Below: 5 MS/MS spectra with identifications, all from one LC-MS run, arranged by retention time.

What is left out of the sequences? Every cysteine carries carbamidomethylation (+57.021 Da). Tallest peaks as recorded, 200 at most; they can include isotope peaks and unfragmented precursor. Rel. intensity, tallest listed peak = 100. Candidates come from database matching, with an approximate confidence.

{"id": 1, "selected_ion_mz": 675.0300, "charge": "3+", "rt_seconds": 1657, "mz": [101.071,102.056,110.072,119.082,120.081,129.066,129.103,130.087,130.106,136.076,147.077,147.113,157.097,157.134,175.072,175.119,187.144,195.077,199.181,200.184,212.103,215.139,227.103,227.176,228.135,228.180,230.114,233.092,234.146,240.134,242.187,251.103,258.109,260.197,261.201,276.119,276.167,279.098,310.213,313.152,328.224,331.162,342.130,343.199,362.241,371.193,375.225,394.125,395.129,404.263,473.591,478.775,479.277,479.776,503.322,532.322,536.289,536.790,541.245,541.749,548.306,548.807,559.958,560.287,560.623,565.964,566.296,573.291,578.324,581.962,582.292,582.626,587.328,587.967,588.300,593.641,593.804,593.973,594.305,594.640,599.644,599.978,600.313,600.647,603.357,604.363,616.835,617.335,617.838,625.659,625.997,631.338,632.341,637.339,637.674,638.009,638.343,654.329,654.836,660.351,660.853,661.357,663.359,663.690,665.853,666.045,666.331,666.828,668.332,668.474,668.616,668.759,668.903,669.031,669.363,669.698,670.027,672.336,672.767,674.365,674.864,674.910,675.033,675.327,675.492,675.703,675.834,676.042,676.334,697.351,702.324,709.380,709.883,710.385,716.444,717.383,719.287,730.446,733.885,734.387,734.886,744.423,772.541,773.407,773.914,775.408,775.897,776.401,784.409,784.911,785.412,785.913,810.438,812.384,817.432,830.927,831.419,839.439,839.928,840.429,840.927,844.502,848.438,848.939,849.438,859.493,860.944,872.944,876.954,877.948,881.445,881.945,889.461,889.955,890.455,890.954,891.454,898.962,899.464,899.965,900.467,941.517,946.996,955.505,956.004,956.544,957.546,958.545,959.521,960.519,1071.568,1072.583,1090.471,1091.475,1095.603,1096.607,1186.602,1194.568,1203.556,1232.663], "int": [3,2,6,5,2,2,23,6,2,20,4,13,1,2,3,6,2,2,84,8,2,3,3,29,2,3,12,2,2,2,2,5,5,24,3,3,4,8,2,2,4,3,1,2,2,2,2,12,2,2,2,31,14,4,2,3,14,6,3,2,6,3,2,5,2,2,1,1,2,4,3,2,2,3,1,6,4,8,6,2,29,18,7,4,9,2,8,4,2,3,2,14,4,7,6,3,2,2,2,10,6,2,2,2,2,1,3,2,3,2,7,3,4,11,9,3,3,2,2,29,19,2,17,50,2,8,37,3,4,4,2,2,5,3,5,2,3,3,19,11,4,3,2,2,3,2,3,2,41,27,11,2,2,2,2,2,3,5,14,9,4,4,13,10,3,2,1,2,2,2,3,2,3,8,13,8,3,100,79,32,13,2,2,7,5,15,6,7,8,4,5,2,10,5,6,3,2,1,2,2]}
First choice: LITQTFSHHNQLAQKTR
Confidence in the match: 99%
Molecular formula: C88H143N29O26
Theoretical neutral mass: 2022.0759 Da
Assigned peaks:
- imm. Q, 101.071
- imm. H, 110.072
- imm. F, 120.081
- y1, 175.119
- int(IT-CO), 187.144
- a2, 199.181
- a2 isotope, 200.184
- int(TQ-H2O), 212.103
- int(IT), 215.139
- b2, 227.176
- b2 isotope, 228.180
- int(TQ), 230.114
- y2, 276.167
- b3-H2O, 310.213
- int(TQT-H2O), 313.152
- b3, 328.224
- int(TQT), 331.162
- int(ITQ), 343.199
- y3, 404.263
- y4, 532.322
- y9++, 548.306
- y9++ isotope, 548.807
- y14+++, 565.964
- y14+++ isotope, 566.296
- y15+++, 599.644
- y15+++ isotope, 599.978
- y15+++ 2nd isotope, 600.313
- y15+++ 3rd isotope, 600.647
- y5, 603.357
- y5 isotope, 604.363
- y10++, 616.835
- y10++ isotope, 617.335
- y10++ 2nd isotope, 617.838
- y16+++, 637.339
- y16+++ isotope, 637.674
- y16+++ 2nd isotope, 638.009
- y16+++ 3rd isotope, 638.343
- b11++, 654.329
- b11++ isotope, 654.836
- y11++, 660.351
- y11++ isotope, 660.853
- y11++ 2nd isotope, 661.357
- precursor-H2O+++, 669.031
- precursor-H2O+++ isotope, 669.363
- precursor-H2O+++ 2nd isotope, 669.698
- precursor-H2O+++ 3rd isotope, 670.027
- precursor+++, 675.033
- y6, 716.444
- y12++, 733.885
- y12++ isotope, 734.387
- y12++ 2nd isotope, 734.886
- y13-H2O++, 775.408
- y13-NH3++, 775.897
- y13-NH3++ isotope, 776.401
- y13++, 784.409
- y13++ isotope, 784.911
- y13++ 2nd isotope, 785.412
- y13++ 3rd isotope, 785.913
- y14-H2O++, 839.439
- y14-NH3++, 839.928
- y14-NH3++ isotope, 840.429
- y14-NH3++ 2nd isotope, 840.927
- y7, 844.502
- y14++, 848.438
- y14++ isotope, 848.939
- y14++ 2nd isotope, 849.438
- y15-H2O++, 889.955
- y15-NH3++, 890.455
- y15-NH3++ isotope, 890.954
- y15-NH3++ 2nd isotope, 891.454
- y15++, 898.962
- y15++ isotope, 899.464
- y15++ 2nd isotope, 899.965
- y15++ 3rd isotope, 900.467
- y8-NH3, 941.517
- y16-NH3++, 946.996
- y16++, 955.505
- y16++ isotope, 956.004
- y8, 958.545
- y9, 1095.603
- y9 isotope, 1096.607
- y10, 1232.663

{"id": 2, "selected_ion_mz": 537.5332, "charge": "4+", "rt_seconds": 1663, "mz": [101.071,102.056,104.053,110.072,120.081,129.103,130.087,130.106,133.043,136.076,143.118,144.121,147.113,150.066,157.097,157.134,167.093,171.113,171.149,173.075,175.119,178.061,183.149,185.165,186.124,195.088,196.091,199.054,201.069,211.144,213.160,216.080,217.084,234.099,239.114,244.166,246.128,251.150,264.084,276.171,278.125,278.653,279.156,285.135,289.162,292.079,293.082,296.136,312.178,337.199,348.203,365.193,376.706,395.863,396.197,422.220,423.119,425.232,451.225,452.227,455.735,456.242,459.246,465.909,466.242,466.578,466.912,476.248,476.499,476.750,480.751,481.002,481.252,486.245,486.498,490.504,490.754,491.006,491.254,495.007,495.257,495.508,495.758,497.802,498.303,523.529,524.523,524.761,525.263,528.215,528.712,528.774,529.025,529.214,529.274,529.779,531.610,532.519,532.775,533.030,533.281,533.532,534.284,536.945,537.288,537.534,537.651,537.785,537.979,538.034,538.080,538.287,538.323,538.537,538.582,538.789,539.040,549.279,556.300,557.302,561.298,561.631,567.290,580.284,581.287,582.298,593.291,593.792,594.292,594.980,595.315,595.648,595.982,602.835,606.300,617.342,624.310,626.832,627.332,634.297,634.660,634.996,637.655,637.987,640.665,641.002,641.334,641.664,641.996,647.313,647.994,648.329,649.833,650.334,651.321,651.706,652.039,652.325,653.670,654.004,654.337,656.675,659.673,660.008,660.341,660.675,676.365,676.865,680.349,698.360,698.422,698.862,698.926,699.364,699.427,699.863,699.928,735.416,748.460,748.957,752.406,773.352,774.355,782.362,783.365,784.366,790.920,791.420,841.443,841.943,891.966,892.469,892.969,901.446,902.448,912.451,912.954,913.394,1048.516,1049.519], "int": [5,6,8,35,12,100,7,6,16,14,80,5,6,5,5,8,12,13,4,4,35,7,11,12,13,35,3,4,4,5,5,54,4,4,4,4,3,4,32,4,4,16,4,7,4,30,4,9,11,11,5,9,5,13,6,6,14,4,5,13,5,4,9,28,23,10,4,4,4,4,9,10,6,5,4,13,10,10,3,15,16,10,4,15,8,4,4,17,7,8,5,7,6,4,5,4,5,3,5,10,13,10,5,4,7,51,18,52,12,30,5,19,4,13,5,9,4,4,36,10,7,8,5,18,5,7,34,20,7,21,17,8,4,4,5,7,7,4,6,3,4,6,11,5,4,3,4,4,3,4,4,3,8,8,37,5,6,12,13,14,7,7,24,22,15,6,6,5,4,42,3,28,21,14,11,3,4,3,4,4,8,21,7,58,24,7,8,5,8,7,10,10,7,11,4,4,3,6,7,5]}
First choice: GIGHTTGKPLHFKGCPFHR
Confidence in the match: 99%
Molecular formula: C97H147N31O23S
Theoretical neutral mass: 2146.1007 Da
Assigned peaks:
- imm. H, 110.072
- imm. F, 120.081
- imm. C(cam), 133.043
- a2, 143.118
- a2 isotope, 144.121
- int(GH-CO), 167.093
- b2, 171.113
- y1, 175.119
- int(PL-CO), 183.149
- int(GK), 186.124
- int(GH), 195.088
- int(GH) isotope, 196.091
- int(PL), 211.144
- int(HT), 239.114
- int(LH), 251.150
- int(FK), 276.171
- int(GHT-H2O), 278.125
- y4++, 278.653
- y4++ isotope, 279.156
- int(HF), 285.135
- int(GHT), 296.136
- y2, 312.178
- a4, 337.199
- int(PLH), 348.203
- b4, 365.193
- b8++, 376.706
- y9+++, 395.863
- y9+++ isotope, 396.197
- b9++, 425.232
- y7++, 451.225
- y3, 459.246
- y11+++, 465.909
- y11+++ isotope, 466.242
- y11+++ 2nd isotope, 466.578
- y11+++ 3rd isotope, 466.912
- y16++++, 480.751
- y16++++ isotope, 481.002
- y16++++ 2nd isotope, 481.252
- y17++++, 495.007
- y17++++ isotope, 495.257
- y17++++ 2nd isotope, 495.508
- y17++++ 3rd isotope, 495.758
- y8++, 524.761
- y8++ isotope, 525.263
- precursor-H2O++++, 533.030
- precursor-NH3++++, 533.281
- precursor-NH3++++ isotope, 533.532
- precursor++++, 537.534
- precursor++++ isotope, 537.785
- precursor++++ 2nd isotope, 538.034
- y4-H2O, 538.287
- b6-H2O, 549.279
- y4, 556.300
- y4 isotope, 557.302
- y14+++, 561.298
- y14+++ isotope, 561.631
- b6, 567.290
- y9++, 593.291
- y9++ isotope, 593.792
- y9++ 2nd isotope, 594.292
- y15+++, 594.980
- y15+++ isotope, 595.315
- y15+++ 2nd isotope, 595.648
- y15+++ 3rd isotope, 595.982
- b7-H2O, 606.300
- b7, 624.310
- y16+++, 640.665
- y16+++ isotope, 641.002
- y16+++ 2nd isotope, 641.334
- y16+++ 3rd isotope, 641.664
- y10++, 649.833
- y10++ isotope, 650.334
- y17+++, 659.673
- y17+++ isotope, 660.008
- y17+++ 2nd isotope, 660.341
- y17+++ 3rd isotope, 660.675
- y11++, 698.360
- y11++ isotope, 698.862
- y11++ 2nd isotope, 699.364
- y11++ 3rd isotope, 699.863
- b8, 752.406
- y6, 773.352
- y6 isotope, 774.355
- y13++, 790.920
- y13++ isotope, 791.420
- y14++, 841.443
- y14++ isotope, 841.943
- y15++, 891.966
- y15++ isotope, 892.469
- y15++ 2nd isotope, 892.969
- y7, 901.446
- y7 isotope, 902.448
- y8, 1048.516
- y8 isotope, 1049.519

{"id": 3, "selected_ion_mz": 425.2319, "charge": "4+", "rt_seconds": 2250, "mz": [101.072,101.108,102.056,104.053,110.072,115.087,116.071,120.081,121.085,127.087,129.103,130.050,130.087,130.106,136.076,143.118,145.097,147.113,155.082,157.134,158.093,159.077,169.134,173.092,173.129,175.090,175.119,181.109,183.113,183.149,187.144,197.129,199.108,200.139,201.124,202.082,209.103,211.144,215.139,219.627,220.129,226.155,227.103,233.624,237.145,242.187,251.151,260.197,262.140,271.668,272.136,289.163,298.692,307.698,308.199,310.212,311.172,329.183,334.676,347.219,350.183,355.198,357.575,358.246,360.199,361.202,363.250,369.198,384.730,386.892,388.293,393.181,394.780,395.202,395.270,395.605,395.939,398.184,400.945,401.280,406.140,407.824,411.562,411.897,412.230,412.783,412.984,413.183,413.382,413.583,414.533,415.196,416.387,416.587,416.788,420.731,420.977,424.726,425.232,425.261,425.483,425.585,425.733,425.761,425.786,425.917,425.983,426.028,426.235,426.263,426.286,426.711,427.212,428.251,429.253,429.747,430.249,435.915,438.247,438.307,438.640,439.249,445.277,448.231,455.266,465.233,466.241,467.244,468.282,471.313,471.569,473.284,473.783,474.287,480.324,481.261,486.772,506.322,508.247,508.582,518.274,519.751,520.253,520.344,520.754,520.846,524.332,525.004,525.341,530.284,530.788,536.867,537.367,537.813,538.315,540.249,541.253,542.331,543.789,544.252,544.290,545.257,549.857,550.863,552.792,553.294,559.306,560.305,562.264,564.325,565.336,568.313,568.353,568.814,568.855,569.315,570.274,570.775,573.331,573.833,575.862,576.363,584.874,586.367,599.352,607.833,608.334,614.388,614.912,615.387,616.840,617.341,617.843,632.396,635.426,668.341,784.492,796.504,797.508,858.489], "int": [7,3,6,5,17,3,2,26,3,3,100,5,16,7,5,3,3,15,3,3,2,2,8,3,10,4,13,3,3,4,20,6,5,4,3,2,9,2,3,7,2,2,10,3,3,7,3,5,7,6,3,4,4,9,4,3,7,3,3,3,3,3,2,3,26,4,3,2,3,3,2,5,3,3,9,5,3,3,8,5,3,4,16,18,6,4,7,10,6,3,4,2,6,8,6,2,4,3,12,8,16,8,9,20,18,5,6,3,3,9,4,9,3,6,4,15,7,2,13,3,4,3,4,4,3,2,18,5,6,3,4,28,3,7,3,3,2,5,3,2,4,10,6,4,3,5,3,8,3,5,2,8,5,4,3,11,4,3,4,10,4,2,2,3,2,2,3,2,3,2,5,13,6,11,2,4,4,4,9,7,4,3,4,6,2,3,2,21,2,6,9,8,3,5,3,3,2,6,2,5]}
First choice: (+42.01)-SKAHPPELKKFMDK
Confidence in the match: 99%
Molecular formula: C77H124N20O21S
Theoretical neutral mass: 1696.8971 Da
Assigned peaks:
- imm. K, 101.108
- a1, 102.056
- imm. M, 104.053
- imm. H, 110.072
- imm. F, 120.081
- imm. F isotope, 121.085
- y1-H2O, 129.103
- b1, 130.050
- y1-NH3, 130.087
- y1-H2O isotope, 130.106
- y1, 147.113
- b4++, 233.624
- y2, 262.140
- b3-H2O, 311.172
- b3, 329.183
- y5++, 334.676
- b10+++, 386.892
- y3, 393.181
- b7++, 395.202
- y10+++, 411.562
- y10+++ isotope, 411.897
- y10+++ 2nd isotope, 412.230
- precursor-H2O++++, 420.731
- precursor-NH3++++, 420.977
- precursor++++, 425.232
- precursor++++ isotope, 425.483
- precursor++++ 2nd isotope, 425.733
- b11+++, 435.915
- a4, 438.247
- a4 isotope, 439.249
- b4-H2O, 448.231
- y7++, 455.266
- b4, 466.241
- b4 isotope, 467.244
- int(PELK), 468.282
- y4, 540.249
- y4 isotope, 541.253
- y9-H2O++, 559.306
- int(PPELK), 565.336
- y9++, 568.313
- y9++ isotope, 568.814
- y9++ 2nd isotope, 569.315
- y10-H2O++, 607.833
- y10-H2O++ isotope, 608.334
- y10++, 616.840
- y10++ isotope, 617.341
- y10++ 2nd isotope, 617.843
- y5, 668.341

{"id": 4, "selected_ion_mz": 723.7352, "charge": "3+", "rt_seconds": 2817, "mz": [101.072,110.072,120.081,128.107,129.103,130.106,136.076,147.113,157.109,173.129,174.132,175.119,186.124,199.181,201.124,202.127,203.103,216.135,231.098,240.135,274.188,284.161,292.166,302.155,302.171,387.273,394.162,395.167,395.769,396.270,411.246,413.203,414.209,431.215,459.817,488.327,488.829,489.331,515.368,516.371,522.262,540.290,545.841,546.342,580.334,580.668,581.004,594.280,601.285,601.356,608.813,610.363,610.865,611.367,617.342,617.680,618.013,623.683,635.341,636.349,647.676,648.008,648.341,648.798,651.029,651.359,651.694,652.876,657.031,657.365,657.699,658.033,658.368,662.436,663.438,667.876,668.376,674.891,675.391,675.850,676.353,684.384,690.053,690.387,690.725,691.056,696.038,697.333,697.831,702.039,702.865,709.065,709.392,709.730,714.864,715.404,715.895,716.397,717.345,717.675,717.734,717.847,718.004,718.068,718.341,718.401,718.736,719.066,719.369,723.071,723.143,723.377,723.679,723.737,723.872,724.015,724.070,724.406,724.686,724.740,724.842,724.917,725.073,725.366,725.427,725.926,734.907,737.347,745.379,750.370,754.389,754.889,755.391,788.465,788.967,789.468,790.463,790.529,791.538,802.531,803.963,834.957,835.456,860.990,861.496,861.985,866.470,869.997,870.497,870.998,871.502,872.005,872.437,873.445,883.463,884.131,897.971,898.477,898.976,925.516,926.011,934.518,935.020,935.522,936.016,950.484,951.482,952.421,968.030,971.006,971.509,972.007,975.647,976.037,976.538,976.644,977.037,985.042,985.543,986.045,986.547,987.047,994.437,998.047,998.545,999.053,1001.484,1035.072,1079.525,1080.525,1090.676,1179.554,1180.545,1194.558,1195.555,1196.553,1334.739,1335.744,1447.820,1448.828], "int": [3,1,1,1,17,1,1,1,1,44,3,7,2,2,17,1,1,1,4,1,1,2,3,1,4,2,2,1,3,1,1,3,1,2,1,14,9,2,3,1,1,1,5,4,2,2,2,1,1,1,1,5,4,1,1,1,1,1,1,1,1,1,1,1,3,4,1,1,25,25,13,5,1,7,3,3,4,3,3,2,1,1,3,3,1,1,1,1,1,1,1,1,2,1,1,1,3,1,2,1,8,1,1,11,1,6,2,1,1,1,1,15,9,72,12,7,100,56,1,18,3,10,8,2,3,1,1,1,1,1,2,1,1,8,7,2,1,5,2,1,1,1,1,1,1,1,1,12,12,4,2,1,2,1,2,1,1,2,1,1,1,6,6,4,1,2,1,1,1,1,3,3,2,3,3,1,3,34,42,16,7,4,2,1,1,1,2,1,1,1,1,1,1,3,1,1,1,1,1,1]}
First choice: TVTEYKIDEDGKKFKIVR
Confidence in the match: 99%
Molecular formula: C98H161N25O30
Theoretical neutral mass: 2168.1841 Da
Assigned peaks:
- imm. F, 120.081
- imm. Y, 136.076
- y1-H2O, 157.109
- a2, 173.129
- a2 isotope, 174.132
- y1, 175.119
- int(GK), 186.124
- b2, 201.124
- b2 isotope, 202.127
- int(TE-CO), 203.103
- int(TE), 231.098
- y2, 274.188
- b3-H2O, 284.161
- int(YK), 292.166
- b3, 302.171
- y3, 387.273
- int(TEY), 394.162
- int(TEY) isotope, 395.167
- y6++, 395.769
- y6++ isotope, 396.270
- b4-H2O, 413.203
- b4-H2O isotope, 414.209
- b4, 431.215
- y7++, 459.817
- y8++, 488.327
- y8++ isotope, 488.829
- y8++ 2nd isotope, 489.331
- y4, 515.368
- y4 isotope, 516.371
- y9++, 545.841
- y9++ isotope, 546.342
- b5, 594.280
- y10-H2O++, 601.356
- y10++, 610.363
- y10++ isotope, 610.865
- y10++ 2nd isotope, 611.367
- y16+++, 657.031
- y16+++ isotope, 657.365
- y16+++ 2nd isotope, 657.699
- y16+++ 3rd isotope, 658.033
- y5, 662.436
- y5 isotope, 663.438
- y11++, 667.876
- y11++ isotope, 668.376
- y17+++, 690.053
- y17+++ isotope, 690.387
- y17+++ 2nd isotope, 690.725
- y17+++ 3rd isotope, 691.056
- precursor-H2O+++, 717.734
- precursor-H2O+++ isotope, 718.068
- precursor-H2O+++ 2nd isotope, 718.401
- precursor-H2O+++ 3rd isotope, 718.736
- precursor+++, 723.737
- precursor+++ isotope, 724.070
- precursor+++ 2nd isotope, 724.406
- precursor+++ 3rd isotope, 724.740
- b13-H2O++, 745.379
- b13++, 754.389
- b13++ isotope, 754.889
- b13++ 2nd isotope, 755.391
- y13++, 788.465
- y13++ isotope, 788.967
- y13++ 2nd isotope, 789.468
- y6, 790.529
- y6 isotope, 791.538
- b7, 835.456
- y14-H2O++, 860.990
- y14-H2O++ isotope, 861.496
- y14++, 869.997
- y14++ isotope, 870.497
- y14++ 2nd isotope, 870.998
- y14++ 3rd isotope, 871.502
- b15-NH3++, 883.463
- y15-H2O++, 925.516
- y15-H2O++ isotope, 926.011
- y15++, 934.518
- y15++ isotope, 935.020
- y15++ 2nd isotope, 935.522
- y15++ 3rd isotope, 936.016
- b8, 950.484
- b8 isotope, 951.482
- y8, 975.647
- y16-H2O++, 976.037
- y16-H2O++ isotope, 976.538
- y8 isotope, 976.644
- y16-H2O++ 2nd isotope, 977.037
- y16++, 985.042
- y16++ isotope, 985.543
- y16++ 2nd isotope, 986.045
- y16++ 3rd isotope, 986.547
- b17++, 998.047
- b17++ isotope, 998.545
- b17++ 2nd isotope, 999.053
- b9, 1079.525
- b9 isotope, 1080.525
- y9, 1090.676
- b10, 1194.558
- b10 isotope, 1195.555
- b10 2nd isotope, 1196.553
- y11, 1334.739
- y11 isotope, 1335.744
- y12, 1447.820
- y12 isotope, 1448.828
Likely interfering peptide: RFPGYDSESKEFNAEVHR/3 at m/z 723.34, with y3 411.246, y4 540.290, y6 725.366, y7 872.437, b8 952.421, y8 1001.484

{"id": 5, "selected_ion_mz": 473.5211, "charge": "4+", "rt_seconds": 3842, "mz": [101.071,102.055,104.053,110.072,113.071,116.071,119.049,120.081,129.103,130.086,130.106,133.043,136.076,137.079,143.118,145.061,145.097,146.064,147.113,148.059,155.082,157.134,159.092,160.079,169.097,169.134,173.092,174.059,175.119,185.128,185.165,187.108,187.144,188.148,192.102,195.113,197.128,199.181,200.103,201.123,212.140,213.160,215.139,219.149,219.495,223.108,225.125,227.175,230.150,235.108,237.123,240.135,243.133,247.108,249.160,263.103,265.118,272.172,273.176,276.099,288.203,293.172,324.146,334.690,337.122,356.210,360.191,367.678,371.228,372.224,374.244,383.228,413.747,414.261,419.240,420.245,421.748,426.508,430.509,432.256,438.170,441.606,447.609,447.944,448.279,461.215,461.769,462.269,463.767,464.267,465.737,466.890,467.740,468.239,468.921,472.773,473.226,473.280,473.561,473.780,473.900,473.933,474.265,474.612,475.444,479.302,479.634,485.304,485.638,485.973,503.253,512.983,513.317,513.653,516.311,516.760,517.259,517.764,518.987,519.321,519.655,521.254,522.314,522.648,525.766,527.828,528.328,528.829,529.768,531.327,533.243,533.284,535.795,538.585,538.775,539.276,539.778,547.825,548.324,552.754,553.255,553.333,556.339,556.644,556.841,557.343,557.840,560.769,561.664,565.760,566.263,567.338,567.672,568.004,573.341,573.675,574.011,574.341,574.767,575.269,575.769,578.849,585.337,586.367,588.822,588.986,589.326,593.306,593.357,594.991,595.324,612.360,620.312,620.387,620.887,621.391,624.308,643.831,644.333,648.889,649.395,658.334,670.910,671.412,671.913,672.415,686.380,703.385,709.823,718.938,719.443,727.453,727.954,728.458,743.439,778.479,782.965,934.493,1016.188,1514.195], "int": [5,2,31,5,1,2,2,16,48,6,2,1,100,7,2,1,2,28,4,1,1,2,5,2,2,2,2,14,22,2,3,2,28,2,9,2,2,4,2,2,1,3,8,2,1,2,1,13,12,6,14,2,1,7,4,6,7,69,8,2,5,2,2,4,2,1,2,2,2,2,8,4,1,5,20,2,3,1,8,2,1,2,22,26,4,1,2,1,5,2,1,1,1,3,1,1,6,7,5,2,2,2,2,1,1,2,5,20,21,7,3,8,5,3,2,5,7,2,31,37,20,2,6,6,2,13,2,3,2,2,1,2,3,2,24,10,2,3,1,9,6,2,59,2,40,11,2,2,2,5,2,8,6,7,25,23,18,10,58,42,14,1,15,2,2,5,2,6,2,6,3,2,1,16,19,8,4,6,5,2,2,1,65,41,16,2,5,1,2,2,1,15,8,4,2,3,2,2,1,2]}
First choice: (+42.01)-MYTITKGPSKLVAQRR
Confidence in the match: 99%
Molecular formula: C83H143N25O23S
Theoretical neutral mass: 1890.0509 Da
Assigned peaks:
- imm. Q, 101.071
- imm. M, 104.053
- imm. Y, 136.076
- imm. Y isotope, 137.079
- a1, 146.064
- int(GP), 155.082
- b1, 174.059
- y1, 175.119
- int(LV-CO), 185.165
- int(TI-CO), 187.144
- int(TI-CO) isotope, 188.148
- int(TI-H2O), 197.128
- int(AQ), 200.103
- int(TK-H2O), 212.140
- int(LV), 213.160
- int(TI), 215.139
- int(TK), 230.150
- int(YT-CO), 237.123
- int(YT-H2O), 247.108
- int(YT), 265.118
- b2, 337.122
- y10+++, 371.228
- b3, 438.170
- y12+++, 447.609
- y12+++ isotope, 447.944
- y12+++ 2nd isotope, 448.279
- b8++, 467.740
- y8++, 479.302
- y13+++, 485.304
- y13+++ isotope, 485.638
- y13+++ 2nd isotope, 485.973
- y14+++, 518.987
- y14+++ isotope, 519.321
- y14+++ 2nd isotope, 519.655
- y9++, 527.828
- y9++ isotope, 528.328
- y9++ 2nd isotope, 528.829
- b4-H2O, 533.243
- y10-NH3++, 547.825
- y10-NH3++ isotope, 548.324
- y10++, 556.339
- y10++ isotope, 556.841
- y10++ 2nd isotope, 557.343
- y10++ 3rd isotope, 557.840
- y15+++, 573.341
- y15+++ isotope, 573.675
- y15+++ 2nd isotope, 574.011
- y15+++ 3rd isotope, 574.341
- y5-NH3, 612.360
- y11++, 620.387
- y11++ isotope, 620.887
- y11++ 2nd isotope, 621.391
- y12++, 670.910
- y12++ isotope, 671.412
- y12++ 2nd isotope, 671.913
- y12++ 3rd isotope, 672.415
- y13-NH3++, 718.938
- y13-NH3++ isotope, 719.443
- y13++, 727.453
- y13++ isotope, 727.954
- y13++ 2nd isotope, 728.458

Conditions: The sample was taken from Homo sapiens. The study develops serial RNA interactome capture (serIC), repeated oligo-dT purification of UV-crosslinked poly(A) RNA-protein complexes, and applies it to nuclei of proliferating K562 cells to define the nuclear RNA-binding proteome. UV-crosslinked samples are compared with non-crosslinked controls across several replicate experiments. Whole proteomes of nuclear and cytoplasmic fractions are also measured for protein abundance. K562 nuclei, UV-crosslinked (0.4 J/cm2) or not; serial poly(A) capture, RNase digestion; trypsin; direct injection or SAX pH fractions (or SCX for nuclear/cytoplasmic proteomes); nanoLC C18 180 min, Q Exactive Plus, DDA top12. The sample: strain: K562; material: cytoplasmic fraction; extract: total protein; method: nanoLC-MS/MS Q Exactive Plus, data-dependent; fraction: unfractionated. The proteins had been digested by trypsin. Fragmentation was done with HCD.